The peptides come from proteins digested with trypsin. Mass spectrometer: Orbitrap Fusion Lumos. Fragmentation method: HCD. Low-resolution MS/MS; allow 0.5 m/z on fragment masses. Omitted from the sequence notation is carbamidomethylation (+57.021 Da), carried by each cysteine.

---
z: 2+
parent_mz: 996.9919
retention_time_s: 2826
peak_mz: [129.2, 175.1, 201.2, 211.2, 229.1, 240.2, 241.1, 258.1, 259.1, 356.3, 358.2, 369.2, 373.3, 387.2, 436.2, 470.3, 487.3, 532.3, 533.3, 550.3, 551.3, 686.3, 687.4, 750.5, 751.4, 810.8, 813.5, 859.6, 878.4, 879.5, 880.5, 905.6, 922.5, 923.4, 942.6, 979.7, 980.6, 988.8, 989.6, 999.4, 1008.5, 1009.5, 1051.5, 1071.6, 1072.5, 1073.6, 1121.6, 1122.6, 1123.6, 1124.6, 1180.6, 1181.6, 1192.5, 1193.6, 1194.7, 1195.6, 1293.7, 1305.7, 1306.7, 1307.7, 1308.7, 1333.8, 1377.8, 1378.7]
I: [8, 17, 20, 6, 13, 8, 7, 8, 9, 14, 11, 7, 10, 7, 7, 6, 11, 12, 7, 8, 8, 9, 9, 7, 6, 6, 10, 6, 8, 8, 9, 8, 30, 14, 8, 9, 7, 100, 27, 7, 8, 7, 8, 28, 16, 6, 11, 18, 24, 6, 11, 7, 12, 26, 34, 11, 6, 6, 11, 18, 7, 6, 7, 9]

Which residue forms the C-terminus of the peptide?
Arginine [R].

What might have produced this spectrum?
{"RVFEQFDEELVNNPTR": "99%"}

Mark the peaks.
175.1 -> y1, 373.3 -> y3, 487.3 -> y4, 813.5 -> y7, 942.6 -> y8, 1071.6 -> y9, 1333.8 -> y11, 532.3 -> b4, 922.5 -> b7, 1051.5 -> b8, 1180.6 -> b9, 1293.7 -> b10, 859.6 -> b14^2+, 258.1 -> y2-18, 259.1 -> y2-17, 356.3 -> y3-17, 470.3 -> y4-17, 905.6 -> b7-17, 129.2 -> a1, 923.4 -> b7 iso1, 1072.5 -> y9 iso1, 1181.6 -> b9 iso1

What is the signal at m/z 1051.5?
That's b8 at m/z 1051.5, in other words the first 8 residues (RVFEQFDE), charge 1+.

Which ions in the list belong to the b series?
b4, b7, b8, b9, b10 and b14.